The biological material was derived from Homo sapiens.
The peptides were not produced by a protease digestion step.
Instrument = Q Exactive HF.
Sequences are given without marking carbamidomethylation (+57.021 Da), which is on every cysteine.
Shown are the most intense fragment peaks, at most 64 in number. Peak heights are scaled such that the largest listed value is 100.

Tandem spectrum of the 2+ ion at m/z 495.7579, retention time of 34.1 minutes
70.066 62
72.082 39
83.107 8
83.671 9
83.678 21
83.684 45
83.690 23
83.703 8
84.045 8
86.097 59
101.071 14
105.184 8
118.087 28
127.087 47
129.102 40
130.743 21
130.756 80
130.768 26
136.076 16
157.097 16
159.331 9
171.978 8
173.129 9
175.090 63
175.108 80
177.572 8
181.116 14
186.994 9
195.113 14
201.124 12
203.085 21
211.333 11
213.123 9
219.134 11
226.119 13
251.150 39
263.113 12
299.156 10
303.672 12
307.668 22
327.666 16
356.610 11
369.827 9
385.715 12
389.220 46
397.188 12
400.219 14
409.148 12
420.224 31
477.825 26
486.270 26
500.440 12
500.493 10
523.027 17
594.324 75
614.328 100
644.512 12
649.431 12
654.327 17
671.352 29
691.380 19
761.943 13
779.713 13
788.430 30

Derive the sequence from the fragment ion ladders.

At charge 2+, a precursor m/z of 495.7579 gives a neutral mass of 989.501 Da.

The y ions, taken from the C-terminus, build up from water plus a proton (19.018):
y1 118.087: +99.069 = V
y2 175.108: +57.021 = G
y4 400.219: +225.111 = possibly P + Q
y6 594.324: +194.105 = maybe P + P
y7 691.380: +97.056 = P
y8 788.430: +97.050 = P
Between the last y ion and the whole peptide (MH+): 202.08 = possibly A + M, or D + S, or T + T

Stepping through the b ions from the N-terminus, beginning from a proton (1.007):
b2 203.085: +202.078 = possibly A + M, or D + S, or T + T
b4 397.188: +194.103 = maybe P + P

These steps get as far as [202.078 Da]PP[194.105 Da][225.111 Da]GV, leaving the gaps open.

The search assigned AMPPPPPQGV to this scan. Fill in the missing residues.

- AM: calculated 202.078, observed 202.078
- PP: calculated 194.106, observed 194.105
- PQ: calculated 225.111, observed 225.111
The whole peptide comes to 989.500 Da, against 989.501 measured.

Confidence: 0.99
Annotated peaks:
mz,ion
118.09,y1
175.11,y2
400.22,y4
594.32,y6
691.38,y7
788.43,y8
203.09,b2
397.19,b4
157.10,y2-H2O
175.09,a2
389.22,internal PPPP
420.22,internal PPPQ
486.27,internal PPPPP
614.33,internal PPPPPQ
70.07,immonium P
72.08,immonium V
84.05,immonium Q-NH3
101.07,immonium Q